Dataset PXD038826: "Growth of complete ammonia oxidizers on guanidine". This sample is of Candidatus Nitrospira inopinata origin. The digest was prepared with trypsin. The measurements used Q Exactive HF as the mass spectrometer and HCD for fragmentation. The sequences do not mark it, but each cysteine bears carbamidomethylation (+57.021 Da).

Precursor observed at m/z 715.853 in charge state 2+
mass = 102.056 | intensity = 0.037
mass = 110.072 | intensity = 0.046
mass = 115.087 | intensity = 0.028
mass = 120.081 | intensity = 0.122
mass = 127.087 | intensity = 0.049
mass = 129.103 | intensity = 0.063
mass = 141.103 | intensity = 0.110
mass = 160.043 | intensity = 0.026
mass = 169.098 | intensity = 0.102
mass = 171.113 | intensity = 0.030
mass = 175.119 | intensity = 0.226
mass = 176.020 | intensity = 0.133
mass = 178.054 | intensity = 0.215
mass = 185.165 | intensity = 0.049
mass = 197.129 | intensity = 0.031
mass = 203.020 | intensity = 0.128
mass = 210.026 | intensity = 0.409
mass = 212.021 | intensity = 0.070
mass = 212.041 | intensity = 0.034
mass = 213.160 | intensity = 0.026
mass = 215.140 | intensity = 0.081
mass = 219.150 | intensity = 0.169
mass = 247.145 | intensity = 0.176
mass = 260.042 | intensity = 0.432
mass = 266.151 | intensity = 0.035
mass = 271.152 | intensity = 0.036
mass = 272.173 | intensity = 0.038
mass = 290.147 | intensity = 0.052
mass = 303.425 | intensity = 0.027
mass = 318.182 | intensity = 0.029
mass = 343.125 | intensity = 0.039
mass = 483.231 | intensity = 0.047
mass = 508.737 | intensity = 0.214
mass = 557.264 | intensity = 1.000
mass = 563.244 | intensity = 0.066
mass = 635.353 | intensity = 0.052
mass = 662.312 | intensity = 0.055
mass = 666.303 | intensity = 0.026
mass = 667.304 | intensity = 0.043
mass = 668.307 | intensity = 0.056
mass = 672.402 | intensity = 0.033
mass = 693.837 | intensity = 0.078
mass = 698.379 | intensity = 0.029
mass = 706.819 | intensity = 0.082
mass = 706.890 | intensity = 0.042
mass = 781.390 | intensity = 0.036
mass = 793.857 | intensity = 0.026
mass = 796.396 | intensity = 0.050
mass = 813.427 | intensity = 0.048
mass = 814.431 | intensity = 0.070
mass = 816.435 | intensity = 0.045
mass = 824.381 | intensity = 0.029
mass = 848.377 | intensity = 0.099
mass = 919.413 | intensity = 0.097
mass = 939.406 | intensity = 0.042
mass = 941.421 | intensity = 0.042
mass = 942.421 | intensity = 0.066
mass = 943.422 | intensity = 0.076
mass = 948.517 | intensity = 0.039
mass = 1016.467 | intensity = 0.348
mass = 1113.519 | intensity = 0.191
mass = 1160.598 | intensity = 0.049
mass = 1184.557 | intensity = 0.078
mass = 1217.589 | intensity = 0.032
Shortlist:
1. FVAPPAGEVGSEDR 0.99
Bond coverage: 9 of 13; Taxon: Candidatus Nitrospira; Neutral mass: 1429.691 Da
Explained peaks:
mass = 102.056 | intensity = 0.037 | annotation = E immonium
mass = 110.072 | intensity = 0.046 | annotation = unknown
mass = 115.087 | intensity = 0.028 | annotation = unknown
mass = 120.081 | intensity = 0.122 | annotation = F immonium
mass = 127.087 | intensity = 0.049 | annotation = unknown
mass = 129.103 | intensity = 0.063 | annotation = unknown
mass = 141.103 | intensity = 0.110 | annotation = int(AP-28)
mass = 160.043 | intensity = 0.026 | annotation = unknown
mass = 169.098 | intensity = 0.102 | annotation = int(AP)
mass = 171.113 | intensity = 0.030 | annotation = int(VA)
mass = 175.119 | intensity = 0.226 | annotation = y1
mass = 176.020 | intensity = 0.133 | annotation = unknown
mass = 178.054 | intensity = 0.215 | annotation = unknown
mass = 185.165 | intensity = 0.049 | annotation = unknown
mass = 197.129 | intensity = 0.031 | annotation = unknown
mass = 203.020 | intensity = 0.128 | annotation = unknown
mass = 210.026 | intensity = 0.409 | annotation = unknown
mass = 212.021 | intensity = 0.070 | annotation = unknown
mass = 212.041 | intensity = 0.034 | annotation = unknown
mass = 213.160 | intensity = 0.026 | annotation = unknown
mass = 215.140 | intensity = 0.081 | annotation = unknown
mass = 219.150 | intensity = 0.169 | annotation = a2
mass = 247.145 | intensity = 0.176 | annotation = b2
mass = 260.042 | intensity = 0.432 | annotation = unknown
mass = 266.151 | intensity = 0.035 | annotation = int(APP)
mass = 271.152 | intensity = 0.036 | annotation = unknown
mass = 272.173 | intensity = 0.038 | annotation = unknown
mass = 290.147 | intensity = 0.052 | annotation = y2
mass = 303.425 | intensity = 0.027 | annotation = unknown
mass = 318.182 | intensity = 0.029 | annotation = b3
mass = 343.125 | intensity = 0.039 | annotation = unknown
mass = 483.231 | intensity = 0.047 | annotation = unknown
mass = 508.737 | intensity = 0.214 | annotation = y10^2
mass = 557.264 | intensity = 1.000 | annotation = y11^2
mass = 563.244 | intensity = 0.066 | annotation = y5
mass = 635.353 | intensity = 0.052 | annotation = unknown
mass = 662.312 | intensity = 0.055 | annotation = y6
mass = 666.303 | intensity = 0.026 | annotation = unknown
mass = 667.304 | intensity = 0.043 | annotation = unknown
mass = 668.307 | intensity = 0.056 | annotation = unknown
mass = 672.402 | intensity = 0.033 | annotation = unknown
mass = 693.837 | intensity = 0.078 | annotation = unknown
mass = 698.379 | intensity = 0.029 | annotation = unknown
mass = 706.819 | intensity = 0.082 | annotation = unknown
mass = 706.890 | intensity = 0.042 | annotation = unknown
mass = 781.390 | intensity = 0.036 | annotation = unknown
mass = 793.857 | intensity = 0.026 | annotation = unknown
mass = 796.396 | intensity = 0.050 | annotation = unknown
mass = 813.427 | intensity = 0.048 | annotation = unknown
mass = 814.431 | intensity = 0.070 | annotation = unknown
mass = 816.435 | intensity = 0.045 | annotation = unknown
mass = 824.381 | intensity = 0.029 | annotation = unknown
mass = 848.377 | intensity = 0.099 | annotation = y8
mass = 919.413 | intensity = 0.097 | annotation = y9
mass = 939.406 | intensity = 0.042 | annotation = unknown
mass = 941.421 | intensity = 0.042 | annotation = unknown
mass = 942.421 | intensity = 0.066 | annotation = unknown
mass = 943.422 | intensity = 0.076 | annotation = unknown
mass = 948.517 | intensity = 0.039 | annotation = unknown
mass = 1016.467 | intensity = 0.348 | annotation = y10
mass = 1113.519 | intensity = 0.191 | annotation = y11
mass = 1160.598 | intensity = 0.049 | annotation = unknown
mass = 1184.557 | intensity = 0.078 | annotation = y12
mass = 1217.589 | intensity = 0.032 | annotation = unknown